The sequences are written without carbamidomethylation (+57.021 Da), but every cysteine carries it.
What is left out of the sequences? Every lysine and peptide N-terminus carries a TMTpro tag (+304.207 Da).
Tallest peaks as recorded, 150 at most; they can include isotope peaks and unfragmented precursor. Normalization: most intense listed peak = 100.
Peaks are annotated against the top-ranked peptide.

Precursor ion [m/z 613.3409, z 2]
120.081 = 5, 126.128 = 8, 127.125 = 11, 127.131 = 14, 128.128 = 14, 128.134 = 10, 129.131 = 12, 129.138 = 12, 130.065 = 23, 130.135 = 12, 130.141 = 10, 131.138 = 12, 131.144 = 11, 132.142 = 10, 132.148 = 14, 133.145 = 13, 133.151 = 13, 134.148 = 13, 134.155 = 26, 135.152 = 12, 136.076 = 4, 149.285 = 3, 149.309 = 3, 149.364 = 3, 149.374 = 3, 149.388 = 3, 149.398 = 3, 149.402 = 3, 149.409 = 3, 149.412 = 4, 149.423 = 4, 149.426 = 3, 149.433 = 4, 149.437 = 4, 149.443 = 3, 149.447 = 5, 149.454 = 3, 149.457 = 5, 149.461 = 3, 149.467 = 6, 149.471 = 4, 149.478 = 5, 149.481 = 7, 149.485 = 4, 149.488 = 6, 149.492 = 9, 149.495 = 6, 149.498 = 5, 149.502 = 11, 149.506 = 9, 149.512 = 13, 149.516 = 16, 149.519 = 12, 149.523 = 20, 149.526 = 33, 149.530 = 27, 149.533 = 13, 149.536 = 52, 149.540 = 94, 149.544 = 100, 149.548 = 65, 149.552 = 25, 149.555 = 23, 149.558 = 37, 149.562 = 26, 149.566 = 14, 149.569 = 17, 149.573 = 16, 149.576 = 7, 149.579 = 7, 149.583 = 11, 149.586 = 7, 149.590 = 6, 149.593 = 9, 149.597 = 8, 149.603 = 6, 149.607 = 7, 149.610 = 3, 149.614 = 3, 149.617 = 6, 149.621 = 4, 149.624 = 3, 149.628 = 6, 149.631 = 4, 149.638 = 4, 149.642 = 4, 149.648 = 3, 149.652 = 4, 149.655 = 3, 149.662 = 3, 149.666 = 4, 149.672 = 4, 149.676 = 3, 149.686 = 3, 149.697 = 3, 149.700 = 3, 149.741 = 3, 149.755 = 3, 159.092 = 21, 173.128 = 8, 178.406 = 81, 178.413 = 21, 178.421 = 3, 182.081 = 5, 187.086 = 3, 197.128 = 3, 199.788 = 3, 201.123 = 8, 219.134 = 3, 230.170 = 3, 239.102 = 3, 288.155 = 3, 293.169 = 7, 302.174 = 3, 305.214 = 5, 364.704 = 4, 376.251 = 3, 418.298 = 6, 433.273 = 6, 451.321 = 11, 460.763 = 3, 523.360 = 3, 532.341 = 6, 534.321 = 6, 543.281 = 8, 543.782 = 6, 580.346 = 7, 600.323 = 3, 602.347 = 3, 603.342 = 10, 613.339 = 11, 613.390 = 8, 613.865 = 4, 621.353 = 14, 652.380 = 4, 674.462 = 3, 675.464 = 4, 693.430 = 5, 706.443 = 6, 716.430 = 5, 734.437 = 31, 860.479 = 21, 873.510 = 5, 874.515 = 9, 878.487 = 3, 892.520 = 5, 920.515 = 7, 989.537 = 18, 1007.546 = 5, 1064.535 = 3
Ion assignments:
219.134 → y2 +LS
433.273 → b1 +Q
534.321 → b2 +T
621.353 → b3 +S
734.437 → b4 +L
920.515 → b5 +W
1007.546 → b6 +S
201.123 → y2-H2O
288.155 → y3-H2O
603.342 → b3-H2O
716.430 → b4-H2O
989.537 → b6-H2O
706.443 → a4
892.520 → a5
613.339 → p++
159.092 → immonium W
305.214 → tag ion
126.128 → reporter
127.125 → reporter
127.131 → reporter
128.128 → reporter
128.134 → reporter
129.131 → reporter
129.138 → reporter
130.135 → reporter
130.141 → reporter
131.138 → reporter
131.144 → reporter
132.142 → reporter
132.148 → reporter
133.145 → reporter
133.151 → reporter
134.148 → reporter
134.155 → reporter
135.152 → reporter
Suggested sequence: QTSLWSLS (prob. 65%) or another sequence or form (prob. 35%)

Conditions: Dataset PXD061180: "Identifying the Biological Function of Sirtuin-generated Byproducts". This sample is of Homo sapiens origin. Sample details: strain: HCT116; material: cell lysate; extract: soluble fraction after 48-58 °C heat gradient; multiplexed treatments: water control, O-acetyl-ADP-ribose, ADP-ribose, nicotinamide, NAD, AMP (1 mM each). The proteins were cleaved with trypsin. Fragment spectra were generated by HCD and measured on Orbitrap Fusion Lumos.